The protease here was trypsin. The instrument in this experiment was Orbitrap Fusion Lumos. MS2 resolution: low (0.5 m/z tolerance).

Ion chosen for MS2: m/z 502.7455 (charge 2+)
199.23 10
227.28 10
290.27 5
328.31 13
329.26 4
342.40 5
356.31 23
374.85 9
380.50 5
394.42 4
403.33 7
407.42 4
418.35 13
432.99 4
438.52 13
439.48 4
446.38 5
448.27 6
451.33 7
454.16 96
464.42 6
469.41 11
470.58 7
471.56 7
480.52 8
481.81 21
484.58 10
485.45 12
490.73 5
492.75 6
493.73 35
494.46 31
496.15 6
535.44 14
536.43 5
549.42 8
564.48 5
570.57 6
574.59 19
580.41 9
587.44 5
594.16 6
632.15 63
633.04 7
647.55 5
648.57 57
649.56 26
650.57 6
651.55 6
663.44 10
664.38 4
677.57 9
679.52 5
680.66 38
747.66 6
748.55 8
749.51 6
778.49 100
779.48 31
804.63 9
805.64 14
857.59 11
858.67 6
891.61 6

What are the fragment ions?
290.27 → y2 +DR
418.35 → y3 +Q
549.42 → y4 +M
663.44 → y5 +N
778.49 → y6 +D
891.61 → y7 +L
227.28 → b2 +LL
342.40 → b3 +D
587.44 → b5 +NM
199.23 → a2
493.73 → precursor-18^2+
664.38 → y5 isotope
779.48 → y6 isotope

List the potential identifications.
LLDNMQDR
Confidence in the match: 99%

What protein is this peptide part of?
Arginine biosynthesis bifunctional protein ArgJ, chloroplastic (SELMODRAFT_107948, D8S4N9), residues 278 to 285 (other genes whose proteins hold it: 1).